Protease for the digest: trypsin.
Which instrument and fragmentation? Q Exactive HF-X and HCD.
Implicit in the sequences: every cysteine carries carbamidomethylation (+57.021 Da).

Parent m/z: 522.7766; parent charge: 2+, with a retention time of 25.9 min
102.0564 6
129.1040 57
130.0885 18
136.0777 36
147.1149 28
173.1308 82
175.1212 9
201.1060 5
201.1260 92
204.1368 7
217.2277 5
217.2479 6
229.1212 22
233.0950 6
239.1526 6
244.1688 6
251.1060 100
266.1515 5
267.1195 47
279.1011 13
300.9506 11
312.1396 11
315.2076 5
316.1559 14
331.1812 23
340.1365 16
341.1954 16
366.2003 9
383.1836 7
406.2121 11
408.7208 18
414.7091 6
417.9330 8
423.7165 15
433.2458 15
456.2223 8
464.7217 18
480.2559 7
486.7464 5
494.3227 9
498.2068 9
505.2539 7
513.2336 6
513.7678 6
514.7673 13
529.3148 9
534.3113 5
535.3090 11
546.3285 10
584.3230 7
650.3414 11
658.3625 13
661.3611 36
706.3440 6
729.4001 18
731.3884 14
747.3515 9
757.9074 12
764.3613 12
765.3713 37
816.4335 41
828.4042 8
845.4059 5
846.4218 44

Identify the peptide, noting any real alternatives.
DLSAEERPK 99%

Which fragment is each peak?
* 102.0564 = imm E
* 129.1040 = y(1)-H2O
* 130.0885 = y(1)-NH3
* 147.1149 = y(1)
* 201.1260 = a(2)
* 229.1212 = b(2)
* 244.1688 = y(2)
* 316.1559 = b(3)
* 408.7208 = y(7)++
* 513.7678 = precursor-H2O++
* 529.3148 = y(4)
* 658.3625 = y(5)
* 729.4001 = y(6)
* 816.4335 = y(7)